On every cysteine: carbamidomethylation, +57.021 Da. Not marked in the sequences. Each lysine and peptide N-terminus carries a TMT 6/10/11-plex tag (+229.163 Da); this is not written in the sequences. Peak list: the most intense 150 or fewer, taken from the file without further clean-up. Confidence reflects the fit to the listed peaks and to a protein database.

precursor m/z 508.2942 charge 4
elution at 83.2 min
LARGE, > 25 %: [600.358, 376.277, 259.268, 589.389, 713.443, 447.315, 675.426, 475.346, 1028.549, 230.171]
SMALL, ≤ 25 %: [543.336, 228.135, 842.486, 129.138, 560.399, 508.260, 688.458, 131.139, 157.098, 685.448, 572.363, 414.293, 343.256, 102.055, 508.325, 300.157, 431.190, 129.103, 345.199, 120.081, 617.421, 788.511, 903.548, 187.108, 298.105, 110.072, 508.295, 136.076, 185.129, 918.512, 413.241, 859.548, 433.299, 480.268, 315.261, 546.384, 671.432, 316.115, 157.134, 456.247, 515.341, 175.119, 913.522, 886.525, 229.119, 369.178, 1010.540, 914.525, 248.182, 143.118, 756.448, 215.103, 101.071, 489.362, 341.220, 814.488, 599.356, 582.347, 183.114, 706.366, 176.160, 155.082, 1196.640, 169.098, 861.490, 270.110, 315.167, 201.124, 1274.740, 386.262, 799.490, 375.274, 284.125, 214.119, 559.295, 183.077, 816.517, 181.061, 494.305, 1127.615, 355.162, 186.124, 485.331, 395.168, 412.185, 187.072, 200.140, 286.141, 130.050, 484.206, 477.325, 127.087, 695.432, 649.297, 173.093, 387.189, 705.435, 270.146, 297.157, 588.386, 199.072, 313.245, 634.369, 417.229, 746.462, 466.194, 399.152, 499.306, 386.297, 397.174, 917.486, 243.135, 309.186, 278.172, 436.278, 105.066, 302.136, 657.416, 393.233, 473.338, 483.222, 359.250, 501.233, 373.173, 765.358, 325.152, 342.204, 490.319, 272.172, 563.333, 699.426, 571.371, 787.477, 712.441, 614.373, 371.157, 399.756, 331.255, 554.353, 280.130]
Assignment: IAEGLEADVSQVNVK
Assignment confidence: almost certain
Next best: none found
Precursor mass error: +0.8 ppm | Intensity explained: 61% | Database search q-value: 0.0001 | Source protein: 2-C-methyl-D-erythritol 2,4-cyclodiphosphate synthase (ispF, Q06756) | Location: 117-131 | Taxon: Bacillus subtilis | Observed mass: 2029.148 Da
Peak identities:
ion	m/z
y1 +K	376.277
y2 +V	475.346
y3 +N	589.389
y4 +V	688.458
y5 +Q	816.517
y6 +S	903.548
b1 +I	343.256
b2 +A	414.293
b3 +E	543.336
b4 +G	600.358
b5 +L	713.443
b6 +E	842.486
b7 +A	913.522
b8 +D	1028.549
b9 +V	1127.615
y1-NH3	359.250
y3-NH3	572.363
y4-NH3	671.432
y5-NH3	799.490
y6-NH3	886.525
b4-H2O	582.347
b5-H2O	695.432
b8-H2O	1010.540
b10-H2O	1196.640
a1	315.261
a2	386.297
a3	515.341
a5	685.448
a6	814.488
parent^4	508.295
VS-H2O internal	169.098
VN-CO internal	186.124
EG internal	187.072
VS internal	187.108
QV-CO internal	200.140
VN internal	214.119
DV internal	215.103
QV internal	228.135
LE internal	243.135
DVS-H2O internal	284.125
ADV internal	286.141
VSQ-H2O internal	297.157
EAD-H2O internal	298.105
EGL internal	300.157
DVS internal	302.136
VSQ internal	315.167
EAD internal	316.115
ADVS internal	373.173
immonium Q	101.071
immonium E	102.055
intact tag	230.171
tag reporter	129.138
tag reporter	131.139
b7+i	914.525

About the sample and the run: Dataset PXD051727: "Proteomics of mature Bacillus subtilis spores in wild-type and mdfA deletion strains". The analysed material came from Bacillus subtilis PY79. Conditions of this sample: strain: PY79; material: mature spores; extract: high pH reversed-phase peptide fraction; fraction: 3. Proteins were digested with trypsin. Spectra from Orbitrap Fusion.